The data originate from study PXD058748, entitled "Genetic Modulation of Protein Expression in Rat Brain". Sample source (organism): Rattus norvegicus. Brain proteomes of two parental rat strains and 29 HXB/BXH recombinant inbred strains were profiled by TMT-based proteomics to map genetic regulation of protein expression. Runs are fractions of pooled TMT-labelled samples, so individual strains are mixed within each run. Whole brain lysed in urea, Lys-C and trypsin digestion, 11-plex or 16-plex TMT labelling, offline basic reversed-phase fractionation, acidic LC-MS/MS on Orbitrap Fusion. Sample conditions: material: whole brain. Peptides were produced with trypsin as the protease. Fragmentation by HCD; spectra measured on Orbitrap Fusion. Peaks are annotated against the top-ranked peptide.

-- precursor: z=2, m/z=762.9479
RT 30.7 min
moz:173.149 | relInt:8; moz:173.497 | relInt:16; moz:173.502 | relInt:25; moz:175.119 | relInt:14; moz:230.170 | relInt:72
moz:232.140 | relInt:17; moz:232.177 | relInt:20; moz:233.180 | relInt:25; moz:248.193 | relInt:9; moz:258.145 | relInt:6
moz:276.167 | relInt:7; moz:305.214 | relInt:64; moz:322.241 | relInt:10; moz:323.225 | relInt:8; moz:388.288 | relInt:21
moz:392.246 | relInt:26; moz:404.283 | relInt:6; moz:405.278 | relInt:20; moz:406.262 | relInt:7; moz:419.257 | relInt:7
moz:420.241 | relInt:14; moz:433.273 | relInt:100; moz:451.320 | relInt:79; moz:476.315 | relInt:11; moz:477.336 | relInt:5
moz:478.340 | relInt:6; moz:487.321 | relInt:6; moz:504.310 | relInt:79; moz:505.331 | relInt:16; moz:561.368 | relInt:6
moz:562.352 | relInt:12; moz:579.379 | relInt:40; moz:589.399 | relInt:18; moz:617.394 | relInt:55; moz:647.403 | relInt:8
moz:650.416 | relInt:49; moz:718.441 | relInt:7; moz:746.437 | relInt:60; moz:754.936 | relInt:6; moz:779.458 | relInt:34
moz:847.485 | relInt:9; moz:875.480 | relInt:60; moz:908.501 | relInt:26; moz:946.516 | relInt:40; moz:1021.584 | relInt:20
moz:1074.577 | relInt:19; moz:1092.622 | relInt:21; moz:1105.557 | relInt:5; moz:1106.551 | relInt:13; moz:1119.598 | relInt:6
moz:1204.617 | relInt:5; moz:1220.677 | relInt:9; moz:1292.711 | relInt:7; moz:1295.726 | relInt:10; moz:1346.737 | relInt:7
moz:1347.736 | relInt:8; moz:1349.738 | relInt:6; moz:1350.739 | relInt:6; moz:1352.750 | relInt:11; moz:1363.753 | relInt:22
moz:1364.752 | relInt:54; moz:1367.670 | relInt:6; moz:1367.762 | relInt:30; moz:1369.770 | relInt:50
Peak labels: {"433.273": "b1", "451.320": "y1", "504.310": "b2", "305.214": "intact tag", "875.480": "b5", "746.437": "b4", "617.394": "b3", "650.416": "y3", "579.379": "y2", "946.516": "b6", "779.458": "y4", "908.501": "y5", "1092.622": "y7", "405.278": "a1", "1021.584": "y6", "1074.577": "b7", "589.399": "a3", "562.352": "y2-NH3", "476.315": "a2", "847.485": "a5", "718.441": "a4", "561.368": "y2-H2O"}
Top hit: [TMTpro]-QALEEAQK[TMTpro]
Probability correct: 99%
PTMs: a TMTpro tag on the N-terminus and a TMTpro tag on K8; Chemical formula: C54[13C]14H115N13[15N]4O21; Mass error: +0.5 ppm; Intensity explained: 57%; Bonds covered: 7 of 7; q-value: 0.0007; Residues the ladder does not order: none